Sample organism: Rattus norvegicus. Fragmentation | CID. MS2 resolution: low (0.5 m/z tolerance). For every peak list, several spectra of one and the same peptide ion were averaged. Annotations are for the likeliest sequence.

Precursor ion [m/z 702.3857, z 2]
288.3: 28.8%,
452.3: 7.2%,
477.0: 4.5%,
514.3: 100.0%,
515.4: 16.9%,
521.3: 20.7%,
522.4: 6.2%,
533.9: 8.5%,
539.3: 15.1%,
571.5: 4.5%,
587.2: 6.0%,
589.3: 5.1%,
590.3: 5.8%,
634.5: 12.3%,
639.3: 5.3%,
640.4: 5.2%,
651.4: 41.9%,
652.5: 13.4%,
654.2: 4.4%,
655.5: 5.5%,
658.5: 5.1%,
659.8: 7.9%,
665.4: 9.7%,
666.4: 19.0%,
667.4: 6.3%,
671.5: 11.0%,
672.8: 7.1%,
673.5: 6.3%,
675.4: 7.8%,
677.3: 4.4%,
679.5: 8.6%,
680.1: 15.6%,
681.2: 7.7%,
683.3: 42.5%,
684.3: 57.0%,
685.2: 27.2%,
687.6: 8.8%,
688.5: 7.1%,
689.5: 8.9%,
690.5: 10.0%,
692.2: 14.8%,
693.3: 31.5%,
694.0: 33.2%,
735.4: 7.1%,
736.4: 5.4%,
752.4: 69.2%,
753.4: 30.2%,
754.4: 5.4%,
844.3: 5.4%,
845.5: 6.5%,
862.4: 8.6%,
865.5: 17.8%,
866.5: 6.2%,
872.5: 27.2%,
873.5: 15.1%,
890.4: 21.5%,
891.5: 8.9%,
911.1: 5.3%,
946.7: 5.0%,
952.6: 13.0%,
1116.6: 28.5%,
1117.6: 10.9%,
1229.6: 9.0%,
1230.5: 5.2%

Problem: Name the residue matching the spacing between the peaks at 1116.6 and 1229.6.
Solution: Here the gap is 113.0, a match for leucine or isoleucine (L/I) with its residue mass of 113.1.

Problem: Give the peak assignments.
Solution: 288.3 is y2 +IR | 514.3 is y4 +PE | 651.4 is y5 +H | 752.4 is y6 +T | 865.5 is y7 +I | 952.6 is y8 +S | 477.0 is y8^2+ | 533.9 is y9^2+ +N | 590.3 is y10^2+ +L | 452.3 is b4 | 539.3 is b5 +S | 890.4 is b8 +ITH | 1116.6 is b10 +PE | 1229.6 is b11 +I | 521.3 is b5-H2O | 872.5 is b8-H2O | 693.3 is parent-H2O^2+ | 515.4 is y4 isotope | 652.5 is y5 isotope | 866.5 is y7 isotope | 891.5 is b8 isotope | 1117.6 is b10 isotope | 1230.5 is b11 isotope

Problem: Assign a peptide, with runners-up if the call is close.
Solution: Q[Gln->pyro-Glu]LLNSITHPEIR - almost certain

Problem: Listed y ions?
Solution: y2, y4, y5, y6, y7, y8, y9 and y10.